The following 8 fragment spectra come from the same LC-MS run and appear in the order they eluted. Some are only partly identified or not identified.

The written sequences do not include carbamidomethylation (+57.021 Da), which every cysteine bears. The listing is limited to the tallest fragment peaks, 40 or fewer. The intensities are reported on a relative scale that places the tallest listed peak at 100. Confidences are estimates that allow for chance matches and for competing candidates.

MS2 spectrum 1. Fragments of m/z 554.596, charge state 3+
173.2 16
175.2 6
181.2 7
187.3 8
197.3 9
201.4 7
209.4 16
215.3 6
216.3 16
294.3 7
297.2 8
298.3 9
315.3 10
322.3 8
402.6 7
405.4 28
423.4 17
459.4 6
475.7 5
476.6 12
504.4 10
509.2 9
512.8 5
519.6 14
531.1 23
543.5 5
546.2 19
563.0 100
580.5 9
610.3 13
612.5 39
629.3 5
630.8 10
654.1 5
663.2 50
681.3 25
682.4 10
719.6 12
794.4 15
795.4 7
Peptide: SERNSGAGSAGGGPGGTGGK with an M+1 precursor
ID confidence: long shot, 25%
Alternative assignments: SSGYSKQTNYSNTPK - long shot, 15%; anything else - toss-up, 60%
Identified fragments for the leading candidate: 187.3 -> b3++ or y2-NH3, 546.2 -> a5

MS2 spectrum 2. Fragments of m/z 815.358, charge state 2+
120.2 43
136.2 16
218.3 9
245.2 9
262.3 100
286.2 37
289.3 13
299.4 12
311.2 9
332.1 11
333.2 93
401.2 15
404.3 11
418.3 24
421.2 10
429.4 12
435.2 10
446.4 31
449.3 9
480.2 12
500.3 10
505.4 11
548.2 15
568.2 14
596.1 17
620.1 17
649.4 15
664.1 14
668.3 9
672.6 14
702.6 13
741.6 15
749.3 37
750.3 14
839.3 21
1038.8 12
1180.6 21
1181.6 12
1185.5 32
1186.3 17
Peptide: GDLYFANVEENDSR with an M+1 precursor
ID confidence: long shot, 35%
Alternative assignments: GDLYFAN(+0.98)VEENDSR - long shot, 30%; anything else - long shot, 35%
Identified fragments for the leading candidate: 120.2 -> Imm-F, 136.2 -> Imm-Y, 245.2 -> y2-NH3, 262.3 -> y2, 286.2 -> b3, 421.2 -> a4, 449.3 -> b4, 568.2 -> a5, 596.1 -> b5, 620.1 -> y5, 649.4 -> b6-H2O, 672.6 -> y11++, 749.3 -> y6, 750.3 -> y6 M+1, 1180.6 -> y10, 1181.6 -> y10 M+1

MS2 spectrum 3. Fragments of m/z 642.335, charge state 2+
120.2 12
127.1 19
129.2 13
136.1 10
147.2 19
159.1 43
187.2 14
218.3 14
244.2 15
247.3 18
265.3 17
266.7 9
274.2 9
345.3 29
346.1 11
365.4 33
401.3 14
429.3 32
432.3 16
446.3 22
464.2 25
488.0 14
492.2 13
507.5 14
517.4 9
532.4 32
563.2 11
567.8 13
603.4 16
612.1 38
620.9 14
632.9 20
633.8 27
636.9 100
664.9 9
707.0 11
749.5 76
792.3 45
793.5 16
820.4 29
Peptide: none found

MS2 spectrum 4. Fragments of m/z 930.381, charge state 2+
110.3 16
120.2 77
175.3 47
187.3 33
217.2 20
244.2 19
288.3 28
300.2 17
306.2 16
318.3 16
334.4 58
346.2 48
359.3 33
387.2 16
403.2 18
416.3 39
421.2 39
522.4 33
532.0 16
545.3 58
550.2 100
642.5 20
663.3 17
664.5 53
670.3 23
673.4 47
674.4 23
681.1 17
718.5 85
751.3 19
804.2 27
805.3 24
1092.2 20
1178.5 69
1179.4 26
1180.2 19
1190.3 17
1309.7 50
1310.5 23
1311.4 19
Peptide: DTFGEMSDGDMQEQLR with an M+1 precursor
ID confidence: very likely, 90%
Modifications: none | Bonds covered: 10 of 15 | Organism: Mus musculus | Residues the ladder does not order: D1-T2, F3-G4, S7-D10
Identified fragments: 120.2 -> Imm-F, 175.3 -> y1, 217.2 -> b2, 288.3 -> y2, 346.2 -> b3-H2O, 403.2 -> b4-H2O, 416.3 -> y3, 421.2 -> b4, 545.3 -> y4, 550.2 -> b5, 663.3 -> b6-H2O, 673.4 -> y5, 674.4 -> y5 M+1, 681.1 -> b6, 751.3 -> b7-NH3, 804.2 -> y6, 1178.5 -> y10, 1179.4 -> y10 M+1, 1309.7 -> y11

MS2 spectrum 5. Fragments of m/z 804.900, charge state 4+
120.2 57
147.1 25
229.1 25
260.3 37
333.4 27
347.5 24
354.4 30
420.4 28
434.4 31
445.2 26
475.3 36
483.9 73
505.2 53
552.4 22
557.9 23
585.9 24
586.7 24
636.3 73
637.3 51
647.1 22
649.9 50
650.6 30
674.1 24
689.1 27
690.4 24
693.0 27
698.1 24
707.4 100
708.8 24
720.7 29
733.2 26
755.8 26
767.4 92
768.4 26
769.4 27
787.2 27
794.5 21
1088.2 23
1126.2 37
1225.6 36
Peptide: QLHEQAMQFGQLLTHLDTTQQMMASSLK with an M+1 precursor
ID confidence: likely, 80%
Alternative assignments: QLHEQAMQFGQLLTHLDTTQ(+0.98)QMMASSLK - long shot, 5%; anything else - long shot, 15%
Organism: Mus musculus
Identified fragments for the leading candidate: 120.2 -> Imm-F, 147.1 -> y1, 260.3 -> y2, 354.4 -> b6++, 434.4 -> y4, 483.9 -> b8++, 505.2 -> y5, 585.9 -> b10++, 636.3 -> y6 or b5, 649.9 -> b11++, 690.4 -> b6-NH3, 707.4 -> b6, 767.4 -> y7, 768.4 -> y7 M+1, 1088.2 -> b19-H2O++, 1225.6 -> y11

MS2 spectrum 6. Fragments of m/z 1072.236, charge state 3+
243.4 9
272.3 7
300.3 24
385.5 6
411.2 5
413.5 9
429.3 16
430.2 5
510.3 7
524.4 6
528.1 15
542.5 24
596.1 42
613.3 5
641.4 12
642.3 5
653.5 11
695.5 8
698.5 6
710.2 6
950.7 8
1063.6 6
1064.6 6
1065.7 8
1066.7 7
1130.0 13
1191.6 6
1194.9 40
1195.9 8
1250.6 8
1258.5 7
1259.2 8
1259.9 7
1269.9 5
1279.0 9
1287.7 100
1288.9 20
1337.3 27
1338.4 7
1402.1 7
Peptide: IGELEVGQMEN(+0.98)ISPGQIIDEPIRPVNIPR
ID confidence: long shot, 35%
Alternative assignments: IGELEVGQ(+0.98)MENISPGQIIDEPIRPVNIPR - long shot, 25%; IGELEVGQMENISPGQ(+0.98)IIDEPIRPVNIPR - long shot, 20%; IGELEVGQMENISPGQIIDEPIRPVN(+0.98)IPR - long shot, 5%; anything else - long shot, 15%
Organism: Mus musculus
Identified fragments for the leading candidate: 300.3 -> b3, 385.5 -> y3, 413.5 -> b4, 524.4 -> b5-H2O, 542.5 -> b5, 596.1 -> y10++, 641.4 -> b6, 642.3 -> b6 M+1, 653.5 -> y11++, 695.5 -> y6, 698.5 -> b7, 710.2 -> y12++, 1130.0 -> y20++, 1194.9 -> y21++, 1250.6 -> y22-H2O++ or y22-NH3++, 1259.2 -> y22++, 1279.0 -> y23-H2O++, 1287.7 -> y23++, 1337.3 -> y24++

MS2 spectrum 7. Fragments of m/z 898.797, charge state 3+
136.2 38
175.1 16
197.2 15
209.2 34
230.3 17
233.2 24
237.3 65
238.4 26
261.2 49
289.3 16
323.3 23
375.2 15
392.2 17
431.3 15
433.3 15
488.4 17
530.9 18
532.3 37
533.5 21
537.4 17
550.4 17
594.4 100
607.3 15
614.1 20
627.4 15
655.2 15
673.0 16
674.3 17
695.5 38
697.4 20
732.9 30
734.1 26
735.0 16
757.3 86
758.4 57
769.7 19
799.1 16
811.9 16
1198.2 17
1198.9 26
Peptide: HVPVVYVDYPGPASLTQIYGTFNR with an M+1 precursor
ID confidence: likely, 80%
Alternative assignments: HVPVVYVDYPGPASLTQ(+0.98)IYGTFNR - long shot, 10%
Organism: Mus musculus
Identified fragments for the leading candidate: 136.2 -> Imm-Y, 175.1 -> y1, 209.2 -> a2, 237.3 -> b2, 289.3 -> y2, 433.3 -> b4, 532.3 -> b5, 537.4 -> y4, 550.4 -> y9++, 594.4 -> y5, 614.1 -> b11++, 695.5 -> b6, 757.3 -> y6

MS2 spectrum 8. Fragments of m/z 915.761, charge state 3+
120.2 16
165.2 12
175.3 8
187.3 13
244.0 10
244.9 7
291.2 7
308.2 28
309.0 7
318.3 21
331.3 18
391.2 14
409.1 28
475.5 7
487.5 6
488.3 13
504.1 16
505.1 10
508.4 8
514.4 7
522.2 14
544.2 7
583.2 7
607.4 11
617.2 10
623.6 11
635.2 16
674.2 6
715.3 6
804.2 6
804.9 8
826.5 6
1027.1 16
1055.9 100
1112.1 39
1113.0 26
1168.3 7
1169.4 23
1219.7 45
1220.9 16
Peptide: not identified

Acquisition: The sample originates from Mus musculus. The study profiles the retinal proteome of three inherited retinal degeneration mouse models (rd10, RhoP23H/WT and Rpe65 knockout) against age- and sex-matched wild-type mice to find shared disease pathways and drug targets in retinitis pigmentosa. Cohorts were raised at two institutions and measured in three facilities with data-dependent or data-independent acquisition. The runs here are P23H heterozygous retinas from one data-dependent acquisition cohort. Conditions of this sample: material: retina; genotype: RhoP23H/WT heterozygous; health: retinitis pigmentosa model (autosomal dominant). Proteolysis was carried out with trypsin. MS/MS on Orbitrap Fusion Lumos, fragmentation by HCD. MS2 resolution: low (0.5 m/z tolerance).